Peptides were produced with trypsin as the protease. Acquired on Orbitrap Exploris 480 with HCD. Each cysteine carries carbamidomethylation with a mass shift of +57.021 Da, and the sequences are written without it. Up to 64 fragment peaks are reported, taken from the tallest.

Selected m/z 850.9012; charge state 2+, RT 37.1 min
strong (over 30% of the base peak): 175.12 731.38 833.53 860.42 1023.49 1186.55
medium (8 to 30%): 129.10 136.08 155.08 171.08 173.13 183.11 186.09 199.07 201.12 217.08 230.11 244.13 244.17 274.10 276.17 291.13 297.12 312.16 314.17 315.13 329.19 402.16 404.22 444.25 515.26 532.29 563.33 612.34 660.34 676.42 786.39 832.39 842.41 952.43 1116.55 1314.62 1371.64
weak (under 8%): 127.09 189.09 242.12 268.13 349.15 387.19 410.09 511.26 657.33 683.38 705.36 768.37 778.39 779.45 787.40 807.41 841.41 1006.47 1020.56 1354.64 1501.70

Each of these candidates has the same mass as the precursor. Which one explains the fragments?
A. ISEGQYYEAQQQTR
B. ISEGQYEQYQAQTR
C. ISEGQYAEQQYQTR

ISEGQYYEAQQQTR, option A. The b and y ions that match come to 13 for A, 9 for B and 9 for C.

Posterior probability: 0.99
Marked peaks: imm Y at 136.08; a2 at 173.13; y1 at 175.12; b2-H2O at 183.11; int. GQ at 186.09; int. SE-CO at 189.09; int. SE-H2O at 199.07; b2 at 201.12; int. SE at 217.08; int. QT at 230.11; int. SEG at 274.10; y2 at 276.17; int. EGQ-H2O at 297.12; b3-H2O at 312.16; int. EGQ at 315.13; int. GQY at 349.15; b4 at 387.19; int. SEGQ at 402.16; y3 at 404.22; y4-NH3 at 515.26; y4 at 532.29; y5 at 660.34; y6 at 731.38; y7-H2O at 842.41; y7 at 860.42; y8-NH3 at 1006.47; y8 at 1023.49; y9 at 1186.55; y10 at 1314.62; y11 at 1371.64